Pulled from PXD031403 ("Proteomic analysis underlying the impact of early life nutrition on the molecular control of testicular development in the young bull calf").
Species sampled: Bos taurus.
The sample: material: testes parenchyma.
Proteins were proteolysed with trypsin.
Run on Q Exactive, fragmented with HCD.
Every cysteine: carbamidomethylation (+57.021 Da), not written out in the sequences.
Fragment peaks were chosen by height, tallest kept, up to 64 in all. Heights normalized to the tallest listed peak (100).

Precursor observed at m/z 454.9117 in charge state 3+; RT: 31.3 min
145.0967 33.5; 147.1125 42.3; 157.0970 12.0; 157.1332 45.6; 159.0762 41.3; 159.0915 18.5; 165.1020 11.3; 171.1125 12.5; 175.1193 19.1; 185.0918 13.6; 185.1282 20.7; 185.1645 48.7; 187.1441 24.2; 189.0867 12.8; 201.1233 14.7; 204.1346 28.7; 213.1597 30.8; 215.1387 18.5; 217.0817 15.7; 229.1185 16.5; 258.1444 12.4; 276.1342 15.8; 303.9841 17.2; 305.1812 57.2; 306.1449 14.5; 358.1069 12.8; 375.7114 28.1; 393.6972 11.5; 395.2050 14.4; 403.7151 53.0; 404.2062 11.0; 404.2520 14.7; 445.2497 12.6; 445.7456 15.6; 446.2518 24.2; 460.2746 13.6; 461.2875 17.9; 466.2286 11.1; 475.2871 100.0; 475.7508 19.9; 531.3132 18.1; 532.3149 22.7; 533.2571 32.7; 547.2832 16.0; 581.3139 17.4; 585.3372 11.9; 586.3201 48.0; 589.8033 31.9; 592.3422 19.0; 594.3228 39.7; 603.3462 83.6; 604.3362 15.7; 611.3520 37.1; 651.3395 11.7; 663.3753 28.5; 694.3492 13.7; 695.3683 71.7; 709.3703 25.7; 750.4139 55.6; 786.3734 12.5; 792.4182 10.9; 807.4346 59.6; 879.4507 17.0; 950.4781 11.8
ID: ALIDASEASTTRK - confident, 99%
Modified residues: none
Elemental formula: C56H99N17O22
Calculated mass: 1361.7151 Da
Matched intensity: 17%
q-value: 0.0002
Organism: Bos taurus
Precursor neutral mass: 1361.713 Da
Annotation:
  157.1332 a2
  147.1125 y1
  533.2571 y10(2+)
  589.8033 y11(2+)
  663.3753 y6
  185.1282 b2
  475.7508 y9(2+)
  592.3422 y5
  879.4507 y8
  950.4781 y9
  792.4182 y7